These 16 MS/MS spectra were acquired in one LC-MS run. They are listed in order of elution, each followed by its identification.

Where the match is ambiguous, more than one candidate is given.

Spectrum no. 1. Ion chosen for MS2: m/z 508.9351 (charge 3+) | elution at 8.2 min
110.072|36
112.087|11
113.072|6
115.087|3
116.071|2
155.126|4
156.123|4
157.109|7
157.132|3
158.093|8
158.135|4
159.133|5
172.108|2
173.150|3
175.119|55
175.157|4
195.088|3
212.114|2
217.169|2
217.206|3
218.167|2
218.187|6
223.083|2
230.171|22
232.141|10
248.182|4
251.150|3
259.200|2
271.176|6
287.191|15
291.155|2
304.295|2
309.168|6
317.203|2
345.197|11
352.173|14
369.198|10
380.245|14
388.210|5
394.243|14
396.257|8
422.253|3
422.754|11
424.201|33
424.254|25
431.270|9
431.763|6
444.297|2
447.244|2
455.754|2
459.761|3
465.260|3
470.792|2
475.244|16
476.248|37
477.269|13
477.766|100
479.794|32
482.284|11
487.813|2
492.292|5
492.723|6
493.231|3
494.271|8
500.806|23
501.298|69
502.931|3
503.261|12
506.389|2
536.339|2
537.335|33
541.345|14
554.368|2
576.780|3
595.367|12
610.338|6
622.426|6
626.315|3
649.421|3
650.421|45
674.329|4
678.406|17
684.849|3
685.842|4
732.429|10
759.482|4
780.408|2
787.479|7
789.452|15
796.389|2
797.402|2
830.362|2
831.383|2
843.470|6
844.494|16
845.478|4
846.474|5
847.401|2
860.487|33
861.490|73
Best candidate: [TMT6plex]-RC[Carbamidomethyl]GEDHPAVVR
Confidence: 0.99
Mods: a TMT 6/10/11-plex tag on the N-terminus and carbamidomethylation on C2
Explained intensity: 22%
Fragment annotation: Imm-H at 110.072; Imm-R-NH3 at 112.087; y1-H2O at 157.109; y1-NH3 at 158.093; y1 at 175.119; tag ion at 230.171; y5++ at 271.176; y7-H2O++ at 388.210; b5++ at 424.201; y4 at 444.297; b6++ at 492.723; p-H2O+++ at 502.931; p-NH3+++ at 503.261; y5 at 541.345; b8++ at 576.780; b9++ at 626.315; y6 at 678.406; b5-NH3 at 830.362; b5 at 847.401

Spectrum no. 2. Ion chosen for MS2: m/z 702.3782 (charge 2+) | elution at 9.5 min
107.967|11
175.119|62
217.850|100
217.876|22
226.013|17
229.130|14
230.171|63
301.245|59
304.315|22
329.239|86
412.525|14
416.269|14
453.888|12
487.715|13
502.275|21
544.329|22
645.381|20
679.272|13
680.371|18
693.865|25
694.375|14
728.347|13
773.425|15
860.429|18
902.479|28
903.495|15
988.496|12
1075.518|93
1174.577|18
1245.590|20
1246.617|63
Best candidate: [TMT6plex]-VSQTQEQQAR
Confidence: 0.99
Mods: a TMT 6/10/11-plex tag on the N-terminus
Explained intensity: 59%
Fragment annotation: y1 at 175.119; y2-NH3 at 229.130; tag ion at 230.171; a1 at 301.245; b1 at 329.239; b2 at 416.269; y4 at 502.275; b3 at 544.329; b4 at 645.381; p-NH3++ at 693.865; b5 at 773.425; y7 at 860.429; b6 at 902.479; y8 at 988.496; y9 at 1075.518

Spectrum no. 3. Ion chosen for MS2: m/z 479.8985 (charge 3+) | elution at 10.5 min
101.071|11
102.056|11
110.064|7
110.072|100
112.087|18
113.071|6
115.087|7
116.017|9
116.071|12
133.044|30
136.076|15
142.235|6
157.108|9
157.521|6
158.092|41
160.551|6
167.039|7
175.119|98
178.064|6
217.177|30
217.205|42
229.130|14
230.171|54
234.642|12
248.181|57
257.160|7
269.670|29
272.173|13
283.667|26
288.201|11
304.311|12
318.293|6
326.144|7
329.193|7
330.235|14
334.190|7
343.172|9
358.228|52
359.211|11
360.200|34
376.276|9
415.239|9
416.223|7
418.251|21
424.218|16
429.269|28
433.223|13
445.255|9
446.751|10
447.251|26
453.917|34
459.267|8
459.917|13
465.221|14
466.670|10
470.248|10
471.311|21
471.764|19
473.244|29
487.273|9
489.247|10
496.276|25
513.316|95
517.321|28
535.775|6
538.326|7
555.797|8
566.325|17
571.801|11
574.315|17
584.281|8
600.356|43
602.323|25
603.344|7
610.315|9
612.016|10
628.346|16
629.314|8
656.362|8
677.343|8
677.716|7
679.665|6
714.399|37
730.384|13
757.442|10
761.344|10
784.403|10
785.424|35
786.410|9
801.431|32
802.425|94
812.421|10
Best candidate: [TMT6plex]-STVC[Carbamidomethyl]C[Carbamidomethyl]QGSPGR
Confidence: 0.90
Mods: a TMT 6/10/11-plex tag on the N-terminus, carbamidomethylation on C4 and carbamidomethylation on C5
Explained intensity: 21%
Fragment annotation: Imm-Q at 101.071; Imm-R-NH3 at 112.087; Imm-C(cam) at 133.044; y1-H2O at 157.108; y1-NH3 at 158.092; y1 at 175.119; tag ion at 230.171; y3 at 329.193; y4 at 416.223; b2 at 418.251; y5 at 473.244; b3 at 517.321; y6-NH3 at 584.281; b4 at 677.343; y7 at 761.344

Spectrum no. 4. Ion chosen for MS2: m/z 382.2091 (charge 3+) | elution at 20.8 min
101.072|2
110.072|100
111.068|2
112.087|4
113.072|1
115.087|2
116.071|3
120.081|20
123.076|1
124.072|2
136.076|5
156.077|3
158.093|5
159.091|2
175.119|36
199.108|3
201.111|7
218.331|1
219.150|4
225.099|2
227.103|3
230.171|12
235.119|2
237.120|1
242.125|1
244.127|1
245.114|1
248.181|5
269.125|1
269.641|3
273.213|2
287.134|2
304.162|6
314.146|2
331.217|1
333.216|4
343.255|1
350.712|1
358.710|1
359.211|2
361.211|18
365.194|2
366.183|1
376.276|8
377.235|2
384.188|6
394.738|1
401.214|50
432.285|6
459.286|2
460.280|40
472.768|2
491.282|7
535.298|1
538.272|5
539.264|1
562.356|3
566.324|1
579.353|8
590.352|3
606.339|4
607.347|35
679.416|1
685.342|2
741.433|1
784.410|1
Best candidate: [TMT6plex]-MVFHPER
Confidence: 0.99
Mods: a TMT 6/10/11-plex tag on the N-terminus
Explained intensity: 80%
Fragment annotation: Imm-H at 110.072; Imm-R-NH3 at 112.087; Imm-F at 120.081; y1-NH3 at 158.093; y1 at 175.119; internal PE-CO at 199.108; y3++ at 201.111; internal PE at 227.103; tag ion at 230.171; internal HP at 235.119; y4++ at 269.641; y2-NH3 at 287.134; y2 at 304.162; a1 at 333.216; b1 at 361.211; y3-NH3 at 384.188; y3 at 401.214; a2 at 432.285; b2 at 460.280; y4 at 538.272; a3 at 579.353; b3 at 607.347; y5 at 685.342; y6 at 784.410

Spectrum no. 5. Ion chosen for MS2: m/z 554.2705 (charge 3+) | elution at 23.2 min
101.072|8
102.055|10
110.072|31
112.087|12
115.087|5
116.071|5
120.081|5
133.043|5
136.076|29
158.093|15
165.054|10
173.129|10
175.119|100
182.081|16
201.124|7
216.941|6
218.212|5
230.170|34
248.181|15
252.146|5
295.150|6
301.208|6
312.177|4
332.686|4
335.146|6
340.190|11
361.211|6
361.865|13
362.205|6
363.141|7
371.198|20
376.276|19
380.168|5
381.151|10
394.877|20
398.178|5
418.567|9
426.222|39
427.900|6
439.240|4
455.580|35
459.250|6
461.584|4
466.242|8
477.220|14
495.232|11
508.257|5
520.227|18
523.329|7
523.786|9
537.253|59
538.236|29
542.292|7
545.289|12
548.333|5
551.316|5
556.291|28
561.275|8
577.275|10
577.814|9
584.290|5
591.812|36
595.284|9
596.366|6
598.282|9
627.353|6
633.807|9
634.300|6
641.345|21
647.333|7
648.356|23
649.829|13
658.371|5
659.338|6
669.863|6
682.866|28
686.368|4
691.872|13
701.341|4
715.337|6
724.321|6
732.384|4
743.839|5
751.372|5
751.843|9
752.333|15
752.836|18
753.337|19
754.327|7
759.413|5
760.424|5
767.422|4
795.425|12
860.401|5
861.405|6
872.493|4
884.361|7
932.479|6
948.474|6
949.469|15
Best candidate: [TMT6plex]-YDRIC[Carbamidomethyl]EEAYGR
Confidence: 0.99
Mods: a TMT 6/10/11-plex tag on the N-terminus and carbamidomethylation on C5
Explained intensity: 24%
Fragment annotation: Imm-E at 102.055; Imm-R-NH3 at 112.087; Imm-C(cam) at 133.043; Imm-Y at 136.076; y1-NH3 at 158.093; y1 at 175.119; tag ion at 230.170; b3++ at 332.686; y4 at 466.242; b2 at 508.257; y9++ at 577.275; y5 at 595.284; b7++ at 598.282; b8++ at 633.807; b3-NH3 at 647.333; b9++ at 715.337; y6 at 724.321; b10++ at 743.839; b4-NH3 at 760.424; y7 at 884.361
Likely also present: [TMT6plex]-AFAEFHR/2 at m/z 553.80, with y2 at 312.177; y3 at 459.250; b4 at 648.356; b5 at 795.425; b6 at 932.479

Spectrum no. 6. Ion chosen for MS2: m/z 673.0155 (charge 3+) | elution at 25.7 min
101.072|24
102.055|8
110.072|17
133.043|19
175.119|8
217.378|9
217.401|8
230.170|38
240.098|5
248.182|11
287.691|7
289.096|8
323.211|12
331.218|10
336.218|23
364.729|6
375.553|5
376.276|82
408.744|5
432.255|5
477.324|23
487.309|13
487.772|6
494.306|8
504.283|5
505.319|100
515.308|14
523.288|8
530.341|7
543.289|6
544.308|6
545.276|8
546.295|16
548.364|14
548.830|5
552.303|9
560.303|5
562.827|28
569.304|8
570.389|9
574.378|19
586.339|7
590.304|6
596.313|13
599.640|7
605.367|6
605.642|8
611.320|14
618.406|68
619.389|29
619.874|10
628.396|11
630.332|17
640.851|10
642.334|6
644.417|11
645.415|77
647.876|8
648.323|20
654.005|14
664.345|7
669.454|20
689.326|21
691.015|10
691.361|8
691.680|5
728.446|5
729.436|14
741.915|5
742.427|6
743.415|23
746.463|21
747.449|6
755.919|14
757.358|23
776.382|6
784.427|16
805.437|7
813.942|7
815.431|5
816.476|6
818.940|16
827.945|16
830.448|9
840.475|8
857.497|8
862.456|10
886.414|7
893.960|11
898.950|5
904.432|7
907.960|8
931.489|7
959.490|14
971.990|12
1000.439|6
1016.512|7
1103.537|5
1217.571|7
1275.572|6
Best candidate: [TMT6plex]-GSWESQQENAPPTK[TMT6plex]
Confidence: 0.90
Mods: a TMT 6/10/11-plex tag on the N-terminus and a TMT 6/10/11-plex tag on K14
Explained intensity: 19%
Fragment annotation: Imm-Q at 101.072; Imm-E at 102.055; tag ion at 230.170; y3++ at 287.691; y4++ at 336.218; y1 at 376.276; y2 at 477.324; b3 at 560.303; y3 at 574.378; b5 at 776.382; b6-H2O at 886.414; b6 at 904.432; b9 at 1275.572

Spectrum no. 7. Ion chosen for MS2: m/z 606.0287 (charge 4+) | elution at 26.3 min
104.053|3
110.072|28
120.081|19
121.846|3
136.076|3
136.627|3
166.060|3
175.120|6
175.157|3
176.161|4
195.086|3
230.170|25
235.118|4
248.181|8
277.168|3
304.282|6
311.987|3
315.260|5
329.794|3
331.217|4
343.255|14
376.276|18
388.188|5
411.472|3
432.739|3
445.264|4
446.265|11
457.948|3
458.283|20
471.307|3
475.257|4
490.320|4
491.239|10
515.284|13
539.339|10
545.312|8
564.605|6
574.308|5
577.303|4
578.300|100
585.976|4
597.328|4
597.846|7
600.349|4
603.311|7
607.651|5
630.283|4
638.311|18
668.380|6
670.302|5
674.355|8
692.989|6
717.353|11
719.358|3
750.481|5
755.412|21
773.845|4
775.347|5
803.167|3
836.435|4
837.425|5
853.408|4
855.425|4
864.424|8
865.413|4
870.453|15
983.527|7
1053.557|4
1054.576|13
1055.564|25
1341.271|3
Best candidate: [TMT6plex]-MNQNFPHGGAM[Oxidation]DTHFANMR
Confidence: 0.90
Mods: a TMT 6/10/11-plex tag on the N-terminus and oxidation on M11
Explained intensity: 24%
Fragment annotation: Imm-M at 104.053; Imm-H at 110.072; Imm-F at 120.081; y1 at 175.120; tag ion at 230.170; y6++ at 388.188; b2 at 475.257; y4 at 491.239; b3 at 603.311; y5 at 638.311; b4 at 717.353; a5 at 836.435; b5 at 864.424

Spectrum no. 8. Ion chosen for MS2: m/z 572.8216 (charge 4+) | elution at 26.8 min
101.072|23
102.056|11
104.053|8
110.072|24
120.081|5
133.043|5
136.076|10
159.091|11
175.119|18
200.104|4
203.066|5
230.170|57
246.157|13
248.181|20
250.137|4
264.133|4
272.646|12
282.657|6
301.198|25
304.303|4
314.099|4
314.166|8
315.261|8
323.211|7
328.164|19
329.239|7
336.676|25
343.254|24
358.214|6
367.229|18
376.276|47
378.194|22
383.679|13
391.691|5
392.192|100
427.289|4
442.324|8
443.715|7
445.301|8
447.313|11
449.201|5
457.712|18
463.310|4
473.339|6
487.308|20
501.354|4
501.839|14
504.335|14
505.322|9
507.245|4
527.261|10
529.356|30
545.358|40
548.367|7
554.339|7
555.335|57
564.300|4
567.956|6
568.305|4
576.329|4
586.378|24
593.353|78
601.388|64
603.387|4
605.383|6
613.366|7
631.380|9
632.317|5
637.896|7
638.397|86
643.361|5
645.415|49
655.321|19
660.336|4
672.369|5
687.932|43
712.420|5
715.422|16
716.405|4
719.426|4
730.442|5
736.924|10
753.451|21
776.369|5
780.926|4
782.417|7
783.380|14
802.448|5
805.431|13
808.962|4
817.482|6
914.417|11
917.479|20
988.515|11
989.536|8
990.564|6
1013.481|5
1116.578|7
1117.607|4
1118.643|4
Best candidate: [TMT6plex]-HC[Carbamidomethyl]QQMVWSK[TMT6plex]PTAK[TMT6plex]
Confidence: 0.99
Mods: a TMT 6/10/11-plex tag on the N-terminus, carbamidomethylation on C2, a TMT 6/10/11-plex tag on K9 and a TMT 6/10/11-plex tag on K13
Explained intensity: 48%
Fragment annotation: Imm-Q at 101.072; Imm-M at 104.053; Imm-H at 110.072; Imm-C(cam) at 133.043; Imm-W at 159.091; tag ion at 230.170; b2++ at 264.133; y4++ at 323.211; b3++ at 328.164; b1 at 367.229; y1 at 376.276; b4-NH3++ at 383.679; b4++ at 392.192; y2 at 447.313; b5-NH3++ at 449.201; b5++ at 457.712; y5++ at 501.839; b6++ at 507.245; b2 at 527.261; y6++ at 545.358; y3 at 548.367; internal WSK[TMT6plex]-H2O at 613.366; internal WSK[TMT6plex] at 631.380; y7++ at 638.397; y4 at 645.415; b3 at 655.321; y8++ at 687.932; internal VWSK[TMT6plex] at 730.442; y9++ at 753.451; b4 at 783.380; y10-NH3++ at 808.962; y10++ at 817.482; b5 at 914.417; b6 at 1013.481

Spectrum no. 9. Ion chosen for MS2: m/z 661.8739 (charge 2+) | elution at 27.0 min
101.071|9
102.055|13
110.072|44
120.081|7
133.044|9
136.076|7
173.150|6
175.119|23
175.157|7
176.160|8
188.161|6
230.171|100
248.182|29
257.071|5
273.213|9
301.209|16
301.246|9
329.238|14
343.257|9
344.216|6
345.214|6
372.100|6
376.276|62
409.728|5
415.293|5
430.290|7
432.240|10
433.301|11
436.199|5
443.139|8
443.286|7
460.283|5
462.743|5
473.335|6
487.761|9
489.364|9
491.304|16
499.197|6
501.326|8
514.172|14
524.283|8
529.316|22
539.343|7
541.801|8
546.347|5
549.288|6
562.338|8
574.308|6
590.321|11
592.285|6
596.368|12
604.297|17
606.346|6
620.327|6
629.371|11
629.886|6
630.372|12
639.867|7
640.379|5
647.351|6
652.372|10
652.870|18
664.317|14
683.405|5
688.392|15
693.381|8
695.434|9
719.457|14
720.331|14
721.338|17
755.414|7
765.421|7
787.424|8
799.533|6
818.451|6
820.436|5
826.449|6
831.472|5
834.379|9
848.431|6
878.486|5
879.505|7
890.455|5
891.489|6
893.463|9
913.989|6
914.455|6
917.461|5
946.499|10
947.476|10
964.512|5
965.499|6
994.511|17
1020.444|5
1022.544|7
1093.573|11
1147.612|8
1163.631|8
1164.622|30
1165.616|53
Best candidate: [TMT6plex]-VTAEMEGK[TMT6plex]
Confidence: 0.99
Mods: a TMT 6/10/11-plex tag on the N-terminus and a TMT 6/10/11-plex tag on K8
Explained intensity: 28%
Fragment annotation: Imm-E at 102.055; tag ion at 230.171; a1 at 301.246; b1 at 329.238; y1 at 376.276; b2 at 430.290; y2 at 433.301; a3 at 473.335; b3 at 501.326; y3 at 562.338; b4 at 630.372; p-H2O++ at 652.870; y4 at 693.381; b6 at 890.455; y6 at 893.463; b7 at 947.476; y7 at 994.511

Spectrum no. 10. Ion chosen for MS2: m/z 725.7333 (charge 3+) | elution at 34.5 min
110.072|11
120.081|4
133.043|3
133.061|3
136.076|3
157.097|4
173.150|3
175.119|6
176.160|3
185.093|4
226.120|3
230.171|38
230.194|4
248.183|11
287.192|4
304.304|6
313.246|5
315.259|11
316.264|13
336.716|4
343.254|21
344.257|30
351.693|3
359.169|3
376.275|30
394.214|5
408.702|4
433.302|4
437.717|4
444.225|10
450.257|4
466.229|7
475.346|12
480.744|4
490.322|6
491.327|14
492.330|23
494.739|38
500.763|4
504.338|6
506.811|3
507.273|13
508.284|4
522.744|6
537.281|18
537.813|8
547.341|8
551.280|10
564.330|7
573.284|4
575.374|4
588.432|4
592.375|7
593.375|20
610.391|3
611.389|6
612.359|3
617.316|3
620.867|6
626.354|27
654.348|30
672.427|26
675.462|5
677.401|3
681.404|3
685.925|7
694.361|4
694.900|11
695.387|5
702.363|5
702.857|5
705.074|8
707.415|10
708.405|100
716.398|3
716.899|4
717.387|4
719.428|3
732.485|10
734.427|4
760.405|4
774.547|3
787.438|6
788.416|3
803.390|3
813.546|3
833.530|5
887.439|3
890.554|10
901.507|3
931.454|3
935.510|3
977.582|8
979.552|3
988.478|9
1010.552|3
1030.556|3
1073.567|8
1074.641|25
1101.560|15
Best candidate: [TMT6plex]-TFSHDGGGLPSGTGSLVK[TMT6plex]
Confidence: 0.99
Mods: a TMT 6/10/11-plex tag on the N-terminus and a TMT 6/10/11-plex tag on K18
Explained intensity: 28%
Fragment annotation: Imm-H at 110.072; Imm-F at 120.081; tag ion at 230.171; b4++ at 351.693; y1 at 376.275; b6++ at 437.717; b7++ at 466.229; y2 at 475.346; b8++ at 494.739; b9++ at 551.280; y3 at 588.432; y4 at 675.462; y5 at 732.485; y6 at 833.530; y7 at 890.554; b7 at 931.454; y8 at 977.582; b8 at 988.478; a9 at 1073.567; y9 at 1074.641; b9 at 1101.560

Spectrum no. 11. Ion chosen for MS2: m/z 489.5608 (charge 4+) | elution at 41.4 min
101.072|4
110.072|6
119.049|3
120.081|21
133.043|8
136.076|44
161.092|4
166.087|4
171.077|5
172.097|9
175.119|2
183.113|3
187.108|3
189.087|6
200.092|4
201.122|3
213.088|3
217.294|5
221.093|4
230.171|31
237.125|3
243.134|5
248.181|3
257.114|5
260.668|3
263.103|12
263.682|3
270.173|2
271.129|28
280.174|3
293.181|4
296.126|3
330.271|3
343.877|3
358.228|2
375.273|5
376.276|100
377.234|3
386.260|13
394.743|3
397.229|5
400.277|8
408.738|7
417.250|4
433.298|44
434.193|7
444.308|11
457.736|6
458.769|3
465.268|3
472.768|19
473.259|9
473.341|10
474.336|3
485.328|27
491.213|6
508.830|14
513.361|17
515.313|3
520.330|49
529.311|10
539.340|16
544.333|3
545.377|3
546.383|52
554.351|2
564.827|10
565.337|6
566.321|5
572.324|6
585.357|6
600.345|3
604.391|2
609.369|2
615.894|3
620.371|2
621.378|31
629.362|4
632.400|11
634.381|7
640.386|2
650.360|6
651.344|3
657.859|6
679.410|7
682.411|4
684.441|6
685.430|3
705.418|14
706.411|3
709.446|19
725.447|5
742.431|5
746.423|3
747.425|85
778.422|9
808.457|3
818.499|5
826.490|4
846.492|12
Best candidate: [TMT6plex]-GLIPDTLEGK[TMT6plex]PK[TMT6plex]
Confidence: 0.99
Mods: a TMT 6/10/11-plex tag on the N-terminus, a TMT 6/10/11-plex tag on K10 and a TMT 6/10/11-plex tag on K12
Explained intensity: 19%
Fragment annotation: tag ion at 230.171; y1 at 376.276; b2 at 400.277; y4++ at 444.308; y5++ at 508.830; b3 at 513.361; y7++ at 615.894; b5 at 725.447; b6 at 826.490
Likely also present: [TMT6plex]-GVVFDVTSGK[TMT6plex]/3 at m/z 489.63, with b2 at 386.260; y2 at 433.298; b3 at 485.328; y3 at 520.330; y4 at 621.378; b4 at 632.400; b5 at 747.425; b6 at 846.492

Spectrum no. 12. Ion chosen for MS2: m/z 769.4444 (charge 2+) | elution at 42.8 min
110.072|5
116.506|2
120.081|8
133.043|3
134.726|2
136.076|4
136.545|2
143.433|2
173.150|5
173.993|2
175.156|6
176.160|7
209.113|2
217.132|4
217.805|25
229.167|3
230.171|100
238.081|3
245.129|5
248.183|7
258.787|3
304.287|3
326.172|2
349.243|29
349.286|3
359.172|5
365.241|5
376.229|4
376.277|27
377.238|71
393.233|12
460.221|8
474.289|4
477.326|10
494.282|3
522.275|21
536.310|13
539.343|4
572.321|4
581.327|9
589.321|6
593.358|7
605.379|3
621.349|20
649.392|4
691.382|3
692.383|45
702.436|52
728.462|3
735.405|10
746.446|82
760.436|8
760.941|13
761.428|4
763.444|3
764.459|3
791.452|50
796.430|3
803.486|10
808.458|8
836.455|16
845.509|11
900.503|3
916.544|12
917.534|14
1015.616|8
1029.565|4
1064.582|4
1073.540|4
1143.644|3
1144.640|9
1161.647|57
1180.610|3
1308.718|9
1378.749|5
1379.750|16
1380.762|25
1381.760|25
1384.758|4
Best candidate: [TMT6plex]-FPFNTPQTK[TMT6plex]
Confidence: 0.99
Mods: a TMT 6/10/11-plex tag on the N-terminus and a TMT 6/10/11-plex tag on K9
Explained intensity: 53%
Fragment annotation: Imm-F at 120.081; internal PF-CO at 217.132; tag ion at 230.171; internal PF at 245.129; a1 at 349.243; internal PFN at 359.172; y1 at 376.277; b1 at 377.238; y5-H2O++ at 393.233; internal PFNT at 460.221; b2 at 474.289; y2 at 477.326; y8-H2O++ at 572.321; y8++ at 581.327; a3 at 593.358; y3 at 605.379; b3 at 621.349; y4 at 702.436; b4 at 735.405; p-H2O++ at 760.436; p-NH3++ at 760.941; y5 at 803.486; a5 at 808.458; b5 at 836.455; y6-NH3 at 900.503; y6 at 917.534; y7 at 1064.582; y8-H2O at 1143.644; y8-NH3 at 1144.640; y8 at 1161.647

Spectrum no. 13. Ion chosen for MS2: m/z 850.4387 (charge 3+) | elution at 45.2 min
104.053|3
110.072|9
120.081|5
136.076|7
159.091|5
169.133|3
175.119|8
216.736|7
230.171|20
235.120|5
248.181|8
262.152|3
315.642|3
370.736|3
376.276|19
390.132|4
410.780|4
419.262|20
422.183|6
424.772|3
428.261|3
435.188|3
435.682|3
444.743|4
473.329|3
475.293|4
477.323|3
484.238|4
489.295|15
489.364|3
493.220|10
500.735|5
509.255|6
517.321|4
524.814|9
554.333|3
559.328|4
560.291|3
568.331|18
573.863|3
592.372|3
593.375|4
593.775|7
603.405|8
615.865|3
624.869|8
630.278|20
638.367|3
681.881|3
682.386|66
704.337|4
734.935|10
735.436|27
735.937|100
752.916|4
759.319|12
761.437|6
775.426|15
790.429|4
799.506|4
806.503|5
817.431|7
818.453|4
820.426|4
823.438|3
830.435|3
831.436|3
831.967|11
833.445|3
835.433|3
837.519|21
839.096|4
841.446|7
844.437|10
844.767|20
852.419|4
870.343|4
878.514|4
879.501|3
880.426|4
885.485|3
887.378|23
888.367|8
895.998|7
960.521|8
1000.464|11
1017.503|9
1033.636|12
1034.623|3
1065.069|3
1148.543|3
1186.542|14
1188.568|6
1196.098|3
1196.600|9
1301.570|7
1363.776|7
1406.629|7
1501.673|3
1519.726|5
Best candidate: [TMT6plex]-K[TMT6plex]NFEASLDWLQEHAC[Carbamidomethyl]SR
Confidence: 0.99
Mods: a TMT 6/10/11-plex tag on the N-terminus, a TMT 6/10/11-plex tag on K1 and carbamidomethylation on C15
Explained intensity: 45%
Fragment annotation: Imm-H at 110.072; Imm-F at 120.081; Imm-W at 159.091; y1 at 175.119; tag ion at 230.171; y2 at 262.152; y5++ at 315.642; y3 at 422.183; b3++ at 424.772; y7-H2O++ at 435.188; y7-NH3++ at 435.682; b4++ at 489.295; y4 at 493.220; y8++ at 500.735; b5++ at 524.814; b6-H2O++ at 559.328; b6++ at 568.331; y9++ at 593.775; b7-H2O++ at 615.865; b7++ at 624.869; y5 at 630.278; b8++ at 682.386; y6 at 759.319; b9++ at 775.426; b10++ at 831.967; p-H2O+++ at 844.437; p-NH3+++ at 844.767; y7-NH3 at 870.343; y7 at 887.378; b11++ at 895.998; b12++ at 960.521; y8 at 1000.464; y9 at 1186.542; y10 at 1301.570; b8 at 1363.776; y12 at 1501.673

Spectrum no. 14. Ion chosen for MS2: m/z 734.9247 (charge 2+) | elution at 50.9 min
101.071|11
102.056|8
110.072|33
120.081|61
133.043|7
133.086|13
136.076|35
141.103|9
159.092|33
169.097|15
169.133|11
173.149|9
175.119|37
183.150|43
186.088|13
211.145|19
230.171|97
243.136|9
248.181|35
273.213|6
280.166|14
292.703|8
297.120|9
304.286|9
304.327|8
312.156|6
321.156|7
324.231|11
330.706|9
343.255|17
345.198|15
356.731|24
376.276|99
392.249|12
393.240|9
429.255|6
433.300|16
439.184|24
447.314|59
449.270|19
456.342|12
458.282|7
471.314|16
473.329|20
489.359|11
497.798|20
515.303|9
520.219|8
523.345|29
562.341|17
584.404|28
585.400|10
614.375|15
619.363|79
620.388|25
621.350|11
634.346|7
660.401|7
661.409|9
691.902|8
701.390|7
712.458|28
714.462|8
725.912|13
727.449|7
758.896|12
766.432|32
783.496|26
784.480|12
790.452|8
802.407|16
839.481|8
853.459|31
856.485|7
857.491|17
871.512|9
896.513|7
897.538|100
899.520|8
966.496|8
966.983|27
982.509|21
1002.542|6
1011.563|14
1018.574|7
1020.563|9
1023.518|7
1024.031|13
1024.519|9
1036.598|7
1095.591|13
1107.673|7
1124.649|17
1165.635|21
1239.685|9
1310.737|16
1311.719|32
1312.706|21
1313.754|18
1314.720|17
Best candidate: [TMT6plex]-DLGVLGSFIYR
Confidence: 0.90
Mods: a TMT 6/10/11-plex tag on the N-terminus
Explained intensity: 19%
Fragment annotation: Imm-F at 120.081; Imm-Y at 136.076; y1 at 175.119; tag ion at 230.171; y2-NH3 at 321.156; b1 at 345.198; b2 at 458.282; b3 at 515.303; b4 at 614.375; p-H2O++ at 725.912; b5 at 727.449; b6 at 784.480; b7 at 871.512; y9 at 1011.563; b8 at 1018.574; y10 at 1124.649

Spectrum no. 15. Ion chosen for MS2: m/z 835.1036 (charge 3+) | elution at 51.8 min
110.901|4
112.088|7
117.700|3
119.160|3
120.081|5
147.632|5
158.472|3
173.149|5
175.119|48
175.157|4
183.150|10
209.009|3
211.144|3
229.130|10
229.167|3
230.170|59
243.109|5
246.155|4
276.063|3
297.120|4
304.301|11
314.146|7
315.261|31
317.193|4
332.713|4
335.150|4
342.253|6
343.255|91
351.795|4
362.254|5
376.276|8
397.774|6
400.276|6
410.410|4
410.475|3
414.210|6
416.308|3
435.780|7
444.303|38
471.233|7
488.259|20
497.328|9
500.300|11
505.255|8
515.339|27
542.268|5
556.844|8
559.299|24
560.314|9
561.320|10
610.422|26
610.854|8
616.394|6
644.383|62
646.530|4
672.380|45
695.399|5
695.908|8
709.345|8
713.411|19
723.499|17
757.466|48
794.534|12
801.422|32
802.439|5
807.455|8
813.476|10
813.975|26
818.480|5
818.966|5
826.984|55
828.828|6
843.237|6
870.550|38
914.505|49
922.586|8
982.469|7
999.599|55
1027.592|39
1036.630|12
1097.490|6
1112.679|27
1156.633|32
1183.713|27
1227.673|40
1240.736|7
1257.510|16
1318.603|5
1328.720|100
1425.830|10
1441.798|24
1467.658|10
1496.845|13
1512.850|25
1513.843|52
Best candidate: [TMT6plex]-GPILLAQNPIC[Carbamidomethyl]DC[Carbamidomethyl]LGFGIC[Carbamidomethyl]R
Confidence: 0.90
Mods: a TMT 6/10/11-plex tag on the N-terminus, carbamidomethylation on C11, carbamidomethylation on C13 and carbamidomethylation on C19
Explained intensity: 16%
Fragment annotation: Imm-R-NH3 at 112.088; Imm-F at 120.081; y1 at 175.119; tag ion at 230.170; y2 at 335.150; b3 at 497.328; y4 at 505.255; b4 at 610.422; y6 at 709.345; b5 at 723.499; b6 at 794.534; b7 at 922.586; y8 at 982.469; b8 at 1036.630; y9 at 1097.490; y10 at 1257.510; y12 at 1467.658

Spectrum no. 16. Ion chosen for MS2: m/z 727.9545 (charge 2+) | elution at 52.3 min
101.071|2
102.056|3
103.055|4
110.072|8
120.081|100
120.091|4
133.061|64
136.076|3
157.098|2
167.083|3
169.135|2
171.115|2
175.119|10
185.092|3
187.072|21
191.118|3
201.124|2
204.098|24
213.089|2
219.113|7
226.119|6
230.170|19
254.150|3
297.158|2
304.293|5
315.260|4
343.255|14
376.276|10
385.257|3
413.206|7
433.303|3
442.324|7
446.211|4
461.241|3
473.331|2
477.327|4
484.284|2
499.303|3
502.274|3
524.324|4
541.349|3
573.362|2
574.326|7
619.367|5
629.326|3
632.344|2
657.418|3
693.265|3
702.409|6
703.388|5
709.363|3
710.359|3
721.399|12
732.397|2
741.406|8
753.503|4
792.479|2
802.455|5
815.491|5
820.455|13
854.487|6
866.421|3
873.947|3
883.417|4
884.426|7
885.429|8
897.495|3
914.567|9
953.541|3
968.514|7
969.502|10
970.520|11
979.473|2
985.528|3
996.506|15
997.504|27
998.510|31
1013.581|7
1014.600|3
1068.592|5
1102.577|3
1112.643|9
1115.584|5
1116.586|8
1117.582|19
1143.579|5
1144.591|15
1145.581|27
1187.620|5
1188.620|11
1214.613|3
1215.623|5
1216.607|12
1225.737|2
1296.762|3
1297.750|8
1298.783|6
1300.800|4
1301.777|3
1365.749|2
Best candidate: [TMT6plex]-LVMELVPVGLR
Confidence: 0.90
Mods: a TMT 6/10/11-plex tag on the N-terminus
Explained intensity: 13%
Fragment annotation: Imm-E at 102.056; y1 at 175.119; tag ion at 230.170; a1 at 315.260; b1 at 343.255; b2 at 442.324; y5-NH3 at 524.324; y5 at 541.349; b3 at 573.362; b4 at 702.409; y7 at 753.503; b5 at 815.491; b6 at 914.567; y9 at 1013.581; y10 at 1112.643

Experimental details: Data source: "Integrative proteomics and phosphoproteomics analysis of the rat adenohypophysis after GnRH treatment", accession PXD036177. Sample source (organism): Rattus norvegicus. Sample details: material: adenohypophysis; multiplexed conditions: negative control and GnRH (gonadorelin) treated. Proteolytic enzyme: trypsin. Spectra were recorded on Q Exactive HF using HCD fragmentation.